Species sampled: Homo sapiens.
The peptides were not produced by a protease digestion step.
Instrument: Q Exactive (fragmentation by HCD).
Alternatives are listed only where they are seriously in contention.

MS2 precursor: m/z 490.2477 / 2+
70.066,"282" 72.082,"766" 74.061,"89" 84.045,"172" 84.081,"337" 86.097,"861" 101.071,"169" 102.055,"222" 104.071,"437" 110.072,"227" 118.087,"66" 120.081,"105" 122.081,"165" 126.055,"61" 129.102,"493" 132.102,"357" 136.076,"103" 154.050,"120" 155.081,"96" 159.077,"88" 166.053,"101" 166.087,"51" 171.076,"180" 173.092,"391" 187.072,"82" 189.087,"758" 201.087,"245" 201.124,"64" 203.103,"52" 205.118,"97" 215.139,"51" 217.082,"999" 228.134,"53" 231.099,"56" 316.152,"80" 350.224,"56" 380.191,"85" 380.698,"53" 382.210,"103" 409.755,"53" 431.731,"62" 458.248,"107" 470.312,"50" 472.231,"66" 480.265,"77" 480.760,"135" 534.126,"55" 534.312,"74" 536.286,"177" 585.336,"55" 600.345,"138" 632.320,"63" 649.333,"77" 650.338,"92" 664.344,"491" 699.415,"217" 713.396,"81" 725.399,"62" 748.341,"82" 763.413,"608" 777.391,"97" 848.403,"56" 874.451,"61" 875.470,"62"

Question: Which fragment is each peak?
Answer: 217.08 = b2, 86.10 = L/I immonium, 72.08 = V immonium, 189.09 = a2, 763.41 = y6, 664.34 = y5, 132.10 = y1, 102.06 = E immonium, 699.42 = y6-CH4SO, 536.29 = y4, 84.05 = E-H2O immonium, 101.07 = Q immonium, 600.35 = y5-CH4SO, 458.25 = precursor-CH4SO^2, 382.21 = y6^2, 74.06 = T immonium, 316.15 = b3, 874.45 = y7-H2O, 228.13 = int VQ, 215.14 = y2-CH4SO

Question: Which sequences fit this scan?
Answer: SEVQRTM(+15.99)L (0.99)

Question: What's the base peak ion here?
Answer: m/z 217.082 = b2; the first 2 residues (SE), charge 1+.